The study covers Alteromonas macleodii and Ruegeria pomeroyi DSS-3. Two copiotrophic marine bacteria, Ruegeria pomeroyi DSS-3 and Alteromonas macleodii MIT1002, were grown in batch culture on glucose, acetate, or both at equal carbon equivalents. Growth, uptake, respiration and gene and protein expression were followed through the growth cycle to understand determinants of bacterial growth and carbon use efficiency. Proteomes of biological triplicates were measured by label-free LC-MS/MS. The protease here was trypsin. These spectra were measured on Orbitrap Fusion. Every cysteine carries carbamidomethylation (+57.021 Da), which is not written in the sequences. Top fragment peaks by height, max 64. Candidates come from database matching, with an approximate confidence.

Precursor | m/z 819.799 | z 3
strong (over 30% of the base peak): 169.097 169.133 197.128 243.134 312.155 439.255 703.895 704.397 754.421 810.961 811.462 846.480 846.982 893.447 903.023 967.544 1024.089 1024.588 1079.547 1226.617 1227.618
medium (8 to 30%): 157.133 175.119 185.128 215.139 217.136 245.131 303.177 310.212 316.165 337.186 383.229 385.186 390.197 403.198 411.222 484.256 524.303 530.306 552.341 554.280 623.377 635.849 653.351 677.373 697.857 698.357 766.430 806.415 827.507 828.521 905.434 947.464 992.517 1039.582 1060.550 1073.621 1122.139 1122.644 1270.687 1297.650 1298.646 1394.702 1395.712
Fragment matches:
1024.588 y20(2+) isotope
846.982 y17(2+) isotope
846.480 y17(2+)
967.544 y19(2+)
1024.089 y20(2+)
903.023 y18(2+)
811.462 y16(2+) isotope
810.961 y16(2+)
312.155 b3
439.255 internal PVIE
754.421 y15(2+)
704.397 y14(2+) isotope
703.895 y14(2+)
827.507 y9
175.119 y1
1122.644 y22(2+) isotope
310.212 internal PVI
411.222 b4
653.351 b6
1122.139 y22(2+)
1073.621 y21(2+)
1039.582 y11
552.341 internal PVIEI
524.303 b5
383.229 a4
623.377 internal PVIEIA
766.430 b7
Candidates:
1. VDPVIEIAITPNRPDALGVAGIAR 99%
Modifications: none
Formula: C109H185N31O33
Calculated mass: 2456.3751 Da
Intensity explained: 55%
Cleavages seen: 12 of 23
Measured neutral mass: 2456.375 Da
Likely co-fragmented peptide: IEPAFSVSEFVQGAR, 2+, precursor 818.92. Ions: b2 243.134, y3 303.177, y5 530.306, y6 677.373, y7 806.415, y8 893.447, y9 992.517, y10 1079.547, y11 1226.617, y12 1297.650, y13 1394.702